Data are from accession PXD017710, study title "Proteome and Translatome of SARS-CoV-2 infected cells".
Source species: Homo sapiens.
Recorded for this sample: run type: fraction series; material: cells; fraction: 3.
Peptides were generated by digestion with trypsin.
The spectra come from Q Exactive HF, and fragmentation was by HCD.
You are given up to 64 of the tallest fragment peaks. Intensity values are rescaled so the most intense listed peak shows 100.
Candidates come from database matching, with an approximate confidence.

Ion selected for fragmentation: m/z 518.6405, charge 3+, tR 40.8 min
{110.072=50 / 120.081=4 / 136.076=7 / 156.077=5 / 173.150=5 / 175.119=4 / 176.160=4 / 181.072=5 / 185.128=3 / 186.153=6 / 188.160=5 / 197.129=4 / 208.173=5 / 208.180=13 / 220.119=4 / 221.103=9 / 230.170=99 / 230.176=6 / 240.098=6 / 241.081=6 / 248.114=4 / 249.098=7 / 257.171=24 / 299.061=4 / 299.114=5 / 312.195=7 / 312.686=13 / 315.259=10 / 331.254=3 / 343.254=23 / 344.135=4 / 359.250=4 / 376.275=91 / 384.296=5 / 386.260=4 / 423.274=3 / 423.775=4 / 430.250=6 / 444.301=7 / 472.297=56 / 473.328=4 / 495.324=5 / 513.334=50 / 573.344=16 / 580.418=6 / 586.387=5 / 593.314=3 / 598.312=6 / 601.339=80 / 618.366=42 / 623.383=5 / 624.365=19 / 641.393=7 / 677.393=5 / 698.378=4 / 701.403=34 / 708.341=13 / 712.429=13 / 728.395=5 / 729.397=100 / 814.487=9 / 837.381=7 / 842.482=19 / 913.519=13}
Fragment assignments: [(376.28, "y1 +K(tmt)"), (513.33, "y2 +H"), (257.17, "y2++"), (641.39, "y3 +Q"), (712.43, "y4 +A"), (343.25, "b1 +(tmt)-L"), (472.30, "b2 +E"), (601.34, "b3 +E"), (729.40, "b4 +Q"), (842.48, "b5 +I"), (913.52, "b6 +A"), (359.25, "y1-NH3"), (495.32, "y2-H2O"), (623.38, "y3-H2O"), (624.37, "y3-NH3"), (312.69, "y3-NH3++"), (315.26, "a1"), (444.30, "a2"), (573.34, "a3"), (701.40, "a4"), (814.49, "a5"), (185.13, "internal IA"), (110.07, "imm H"), (230.17, "cleaved tag")]
Candidate peptides:
1. (tmt)-LEEQIAQHK(tmt) - 0.99
PTMs: a TMT 6/10/11-plex tag on the N-terminus and a TMT 6/10/11-plex tag on K9 | Chemical formula: C63[13C]8H118N16[15N]2O20 | Precursor error: +1.1 ppm | Bonds covered: 8 of 8 | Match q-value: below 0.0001 | Organism: Homo sapiens | Observed mass: 1552.900 Da | Stretches of unproven order: none